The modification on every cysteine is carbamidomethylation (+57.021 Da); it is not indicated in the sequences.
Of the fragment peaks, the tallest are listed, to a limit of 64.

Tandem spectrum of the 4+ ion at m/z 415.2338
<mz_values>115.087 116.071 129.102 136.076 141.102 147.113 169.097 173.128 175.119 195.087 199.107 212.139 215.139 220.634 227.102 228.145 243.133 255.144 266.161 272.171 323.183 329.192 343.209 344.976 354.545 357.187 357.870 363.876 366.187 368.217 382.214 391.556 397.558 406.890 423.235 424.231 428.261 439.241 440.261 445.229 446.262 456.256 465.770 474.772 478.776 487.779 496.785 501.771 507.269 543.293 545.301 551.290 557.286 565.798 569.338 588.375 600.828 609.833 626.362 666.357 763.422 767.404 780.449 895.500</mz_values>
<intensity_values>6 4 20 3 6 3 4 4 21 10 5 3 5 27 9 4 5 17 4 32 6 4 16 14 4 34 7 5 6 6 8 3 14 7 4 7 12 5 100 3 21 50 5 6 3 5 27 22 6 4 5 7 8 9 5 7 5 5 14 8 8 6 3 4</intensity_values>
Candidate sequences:
#1 RAEVLGHKTPEPAPR	almost certain, 99%
PTMs: none | Error: +0.1 ppm | Cleavages seen: 13 of 14 | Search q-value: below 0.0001 | Residues the ladder does not order: R1-A2
Ion assignments:
mz,ion
141.102,internal PA-CO
169.097,internal PA
175.119,y1
195.087,internal GH
199.107,internal TP
220.634,y4^2
227.102,internal PE
228.145,b2
255.144,b7^3
266.161,internal HK
272.171,y2
323.183,internal GHK
329.192,a3
343.209,y3
357.187,b3
363.876,b10^3
382.214,b7^2
406.890,b11^3
423.235,y4-NH3
424.231,internal GHKT
428.261,a4
439.241,b12^3
440.261,y4
446.262,b8^2
456.256,b4
487.779,b9-H2O^2
496.785,b9^2
551.290,y5-H2O
569.338,b5
600.828,b11-H2O^2
609.833,b11^2
626.362,b6
666.357,y6
763.422,b7
767.404,y7
895.500,y8

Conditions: The study's record names Homo sapiens and Mus musculus. Digestion protease: trypsin. Instrument used: Q Exactive.